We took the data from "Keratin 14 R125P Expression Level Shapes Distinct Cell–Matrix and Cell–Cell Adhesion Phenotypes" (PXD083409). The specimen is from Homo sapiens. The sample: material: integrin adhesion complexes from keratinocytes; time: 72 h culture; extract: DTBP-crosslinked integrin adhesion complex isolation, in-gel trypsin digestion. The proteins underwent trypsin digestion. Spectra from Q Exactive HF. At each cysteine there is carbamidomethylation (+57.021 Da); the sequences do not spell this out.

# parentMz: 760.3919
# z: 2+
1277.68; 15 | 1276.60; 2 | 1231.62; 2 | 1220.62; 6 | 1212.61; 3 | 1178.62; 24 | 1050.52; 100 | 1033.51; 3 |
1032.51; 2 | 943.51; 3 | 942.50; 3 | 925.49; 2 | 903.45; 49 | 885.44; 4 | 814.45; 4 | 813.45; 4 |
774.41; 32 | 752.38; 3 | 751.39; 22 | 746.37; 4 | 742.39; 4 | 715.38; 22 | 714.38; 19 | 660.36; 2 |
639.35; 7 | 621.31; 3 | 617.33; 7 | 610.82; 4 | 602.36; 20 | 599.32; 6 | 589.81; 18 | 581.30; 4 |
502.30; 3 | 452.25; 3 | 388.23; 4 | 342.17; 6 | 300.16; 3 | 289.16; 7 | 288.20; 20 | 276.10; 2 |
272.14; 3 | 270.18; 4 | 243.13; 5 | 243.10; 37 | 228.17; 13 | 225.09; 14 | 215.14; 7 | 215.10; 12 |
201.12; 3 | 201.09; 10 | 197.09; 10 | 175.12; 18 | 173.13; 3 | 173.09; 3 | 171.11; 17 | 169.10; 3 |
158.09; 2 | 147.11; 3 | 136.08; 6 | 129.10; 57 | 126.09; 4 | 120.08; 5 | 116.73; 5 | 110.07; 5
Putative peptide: (ac)-AEVKFEGDTLVNR (confidence 85%)
Formula: C66H106N18O23; Mass error: +0.9 ppm; Explained intensity: 64%; Backbone bonds with an ion: 9 of 12; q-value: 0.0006; Protein: Green fluorescent protein (GFP, P42212); Taxon: Aequorea victoria
Annotation: immonium F = 120.08 | y1-NH3 = 158.09 | y1 = 175.12 | a2 = 215.10 | internal TL = 215.14 | b2-H2O = 225.09 | internal VK = 228.17 | b2 = 243.10 | y2-NH3 = 272.14 | y2 = 289.16 | b3 = 342.17 | y3 = 388.23 | b4-H2O = 452.25 | y10-NH3^2 = 581.30 | y10^2 = 589.81 | b5-H2O = 599.32 | y5 = 602.36 | b5 = 617.33 | y11^2 = 639.35 | b6 = 746.37 | parent-H2O^2 = 751.39 | y7 = 774.41 | y8-H2O = 885.44 | y8 = 903.45 | y9-H2O = 1032.51 | y9 = 1050.52 | y10 = 1178.62 | b11 = 1231.62 | y11 = 1277.68